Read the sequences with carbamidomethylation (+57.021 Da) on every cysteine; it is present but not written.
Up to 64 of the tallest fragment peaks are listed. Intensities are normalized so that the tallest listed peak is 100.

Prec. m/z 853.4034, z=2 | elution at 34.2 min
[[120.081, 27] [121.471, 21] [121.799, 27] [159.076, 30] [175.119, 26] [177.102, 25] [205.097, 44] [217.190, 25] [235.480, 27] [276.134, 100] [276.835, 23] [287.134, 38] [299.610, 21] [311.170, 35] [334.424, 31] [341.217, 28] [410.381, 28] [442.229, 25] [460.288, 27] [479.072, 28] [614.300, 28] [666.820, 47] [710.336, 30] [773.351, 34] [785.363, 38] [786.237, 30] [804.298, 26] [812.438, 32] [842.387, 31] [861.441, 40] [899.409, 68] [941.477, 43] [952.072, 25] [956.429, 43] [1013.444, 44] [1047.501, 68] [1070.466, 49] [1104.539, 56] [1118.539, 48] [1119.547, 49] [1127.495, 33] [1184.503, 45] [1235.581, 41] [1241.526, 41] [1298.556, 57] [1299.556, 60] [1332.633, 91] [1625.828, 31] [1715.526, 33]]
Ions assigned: 159.076 -> b2; 175.119 -> y1; 287.134 -> b3; 460.288 -> y4; 666.820 -> y11^2; 710.336 -> y12^2; 812.438 -> y7; 941.477 -> y8; 1104.539 -> y9; 1235.581 -> y10; 1332.633 -> y11
Sequence: TGQSPMYENTHLATR
How sure: 99%
Calculated mass: 1704.7890 Da
Error: +1.9 ppm
Precursor neutral mass: 1704.792 Da
Order not shown by the fragments: T1-G2, N9-H11, L12-T14

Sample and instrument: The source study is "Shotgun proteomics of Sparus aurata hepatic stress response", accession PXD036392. The sample was sourced from Sparus aurata. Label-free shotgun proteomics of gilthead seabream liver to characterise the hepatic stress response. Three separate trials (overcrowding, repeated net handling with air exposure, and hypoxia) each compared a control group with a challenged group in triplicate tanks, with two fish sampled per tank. Conditions of this sample: material: liver; trial: overcrowding; time: 54 days. Peptides were produced with trypsin as the protease. Spectra from Q Exactive.